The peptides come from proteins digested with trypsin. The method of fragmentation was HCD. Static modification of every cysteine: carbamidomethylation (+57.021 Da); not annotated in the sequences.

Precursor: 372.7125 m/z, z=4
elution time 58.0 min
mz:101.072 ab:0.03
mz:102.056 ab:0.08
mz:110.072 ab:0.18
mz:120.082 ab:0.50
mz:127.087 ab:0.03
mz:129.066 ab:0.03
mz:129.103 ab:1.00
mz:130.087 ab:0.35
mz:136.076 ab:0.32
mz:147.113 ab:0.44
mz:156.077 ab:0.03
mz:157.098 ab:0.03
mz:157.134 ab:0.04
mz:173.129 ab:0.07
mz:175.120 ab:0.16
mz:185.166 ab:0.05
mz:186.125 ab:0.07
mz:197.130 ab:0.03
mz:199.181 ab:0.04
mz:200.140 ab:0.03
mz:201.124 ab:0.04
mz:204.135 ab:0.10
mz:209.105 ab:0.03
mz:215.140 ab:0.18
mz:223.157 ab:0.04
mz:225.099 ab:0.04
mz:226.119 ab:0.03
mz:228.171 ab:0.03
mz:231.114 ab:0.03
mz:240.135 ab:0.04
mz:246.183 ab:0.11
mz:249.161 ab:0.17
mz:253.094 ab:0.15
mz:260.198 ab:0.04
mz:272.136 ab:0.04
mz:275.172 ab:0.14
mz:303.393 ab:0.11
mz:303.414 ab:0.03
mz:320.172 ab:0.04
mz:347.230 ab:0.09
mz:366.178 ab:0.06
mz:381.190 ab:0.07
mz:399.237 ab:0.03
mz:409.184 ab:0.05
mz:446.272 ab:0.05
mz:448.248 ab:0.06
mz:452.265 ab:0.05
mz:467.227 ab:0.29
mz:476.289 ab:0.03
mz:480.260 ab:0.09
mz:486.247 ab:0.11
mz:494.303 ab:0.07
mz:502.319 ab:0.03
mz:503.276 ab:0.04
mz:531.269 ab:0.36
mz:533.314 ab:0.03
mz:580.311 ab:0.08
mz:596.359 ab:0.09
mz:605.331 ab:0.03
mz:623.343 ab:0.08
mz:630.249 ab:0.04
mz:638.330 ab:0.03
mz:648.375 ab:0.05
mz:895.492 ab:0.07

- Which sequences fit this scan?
  VKDHISGKEFTVK
Chance of being right: 99%
Other candidates: n/a

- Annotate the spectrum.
  102.06 [imm. E], 110.07 [imm. H], 120.08 [imm. F], 129.10 [y1-H2O], 130.09 [y1-NH3], 147.11 [y1], 228.17 [b2], 246.18 [y2], 347.23 [y3], 366.18 [DHI internal], 381.19 [KDH internal], 448.25 [y8++], 452.27 [a4], 476.29 [y4-H2O], 480.26 [b4], 494.30 [y4], 605.33 [y5-H2O], 623.34 [y5], 895.49 [y8]

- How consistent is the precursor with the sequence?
  m/z (calc) = 372.7109; error = +4.4 ppm.

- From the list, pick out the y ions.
  y1, y2, y3, y4, y5 and y8.